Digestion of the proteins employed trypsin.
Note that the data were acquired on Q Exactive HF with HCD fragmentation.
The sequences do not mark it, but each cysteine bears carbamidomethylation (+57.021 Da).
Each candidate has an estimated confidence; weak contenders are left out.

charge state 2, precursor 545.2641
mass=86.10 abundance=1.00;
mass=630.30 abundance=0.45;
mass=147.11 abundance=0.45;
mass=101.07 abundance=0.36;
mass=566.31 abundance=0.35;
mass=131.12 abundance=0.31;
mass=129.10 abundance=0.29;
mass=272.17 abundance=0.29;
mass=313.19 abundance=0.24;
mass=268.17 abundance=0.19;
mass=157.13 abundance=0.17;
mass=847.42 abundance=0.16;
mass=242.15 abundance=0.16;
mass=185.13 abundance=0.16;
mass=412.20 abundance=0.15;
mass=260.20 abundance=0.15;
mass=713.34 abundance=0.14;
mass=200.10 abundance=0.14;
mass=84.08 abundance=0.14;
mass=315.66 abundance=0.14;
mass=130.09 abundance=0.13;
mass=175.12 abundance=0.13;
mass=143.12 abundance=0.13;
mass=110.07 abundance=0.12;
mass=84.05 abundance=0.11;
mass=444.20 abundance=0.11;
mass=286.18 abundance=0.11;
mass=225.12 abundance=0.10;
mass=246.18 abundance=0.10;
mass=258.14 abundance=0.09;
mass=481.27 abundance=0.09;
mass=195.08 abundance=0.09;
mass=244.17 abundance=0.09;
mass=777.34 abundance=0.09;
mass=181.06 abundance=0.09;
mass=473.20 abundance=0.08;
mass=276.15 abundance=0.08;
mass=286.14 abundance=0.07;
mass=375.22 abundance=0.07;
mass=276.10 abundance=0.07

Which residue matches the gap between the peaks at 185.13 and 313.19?
gap=128.06; residue=glutamine (Q); residue mass=128.06

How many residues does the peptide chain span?
A total of 9 residues.

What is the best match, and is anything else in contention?
IAQM[+15.9949]PM[+15.9949]NPR (prob. 0.99)

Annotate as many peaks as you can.
84.05 -> immonium Q-NH3, 86.10 -> immonium L/I, 101.07 -> immonium Q, 157.13 -> a2, 175.12 -> y1, 185.13 -> b2, 272.17 -> y2, 313.19 -> b3, 315.66 -> y5++, 566.31 -> y5-CH4SO, 630.30 -> y5, 713.34 -> y6-CH4SO, 777.34 -> y6

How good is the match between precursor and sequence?
By calculation the m/z is 545.2626, which means an error of +2.7 ppm.

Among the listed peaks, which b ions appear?
b2 and b3.

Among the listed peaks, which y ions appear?
y1, y2, y5 and y6.